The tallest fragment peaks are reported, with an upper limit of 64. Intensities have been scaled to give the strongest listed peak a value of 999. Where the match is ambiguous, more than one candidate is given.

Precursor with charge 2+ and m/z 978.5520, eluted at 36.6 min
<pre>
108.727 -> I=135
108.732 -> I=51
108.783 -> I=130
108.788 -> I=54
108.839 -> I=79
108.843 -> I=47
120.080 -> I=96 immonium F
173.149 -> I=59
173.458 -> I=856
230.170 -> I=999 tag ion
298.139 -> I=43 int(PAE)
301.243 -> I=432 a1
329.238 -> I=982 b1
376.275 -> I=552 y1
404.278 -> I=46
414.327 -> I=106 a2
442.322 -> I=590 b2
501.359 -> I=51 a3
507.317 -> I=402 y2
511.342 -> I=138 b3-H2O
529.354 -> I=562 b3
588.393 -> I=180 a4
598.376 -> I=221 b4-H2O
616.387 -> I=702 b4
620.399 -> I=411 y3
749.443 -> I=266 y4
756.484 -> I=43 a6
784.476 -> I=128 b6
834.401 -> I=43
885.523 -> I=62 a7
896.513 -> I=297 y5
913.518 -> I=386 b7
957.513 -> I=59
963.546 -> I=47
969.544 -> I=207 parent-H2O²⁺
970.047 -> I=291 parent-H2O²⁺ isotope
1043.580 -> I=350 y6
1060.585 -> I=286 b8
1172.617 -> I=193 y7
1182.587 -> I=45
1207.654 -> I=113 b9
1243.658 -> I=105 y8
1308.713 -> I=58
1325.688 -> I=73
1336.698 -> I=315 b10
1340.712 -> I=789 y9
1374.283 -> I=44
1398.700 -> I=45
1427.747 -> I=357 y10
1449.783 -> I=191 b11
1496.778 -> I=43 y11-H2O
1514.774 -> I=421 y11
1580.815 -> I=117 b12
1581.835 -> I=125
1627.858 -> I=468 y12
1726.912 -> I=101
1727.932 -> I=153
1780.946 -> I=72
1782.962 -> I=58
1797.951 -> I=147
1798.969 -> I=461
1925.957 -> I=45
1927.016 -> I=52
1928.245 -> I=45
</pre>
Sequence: [+229.1629]-VLSSPAEFFELMK[+229.1629] 0.99
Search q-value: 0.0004 | From protein: CDP-diacylglycerol--glycerol-3-phosphate 3-phosphatidyltransferase, mitochondrial (PGS1, Q32NB8) | Neutral mass: 1955.089 Da | Order taken from the database: none

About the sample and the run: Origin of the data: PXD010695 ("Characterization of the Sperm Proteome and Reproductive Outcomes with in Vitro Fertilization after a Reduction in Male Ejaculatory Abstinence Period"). The specimen is from Homo sapiens. Recorded for this sample: material: sperm from semen; clinical group: normal. Enzyme used for proteolysis: trypsin. Peptides were fragmented with HCD and the spectra were recorded on Orbitrap Fusion.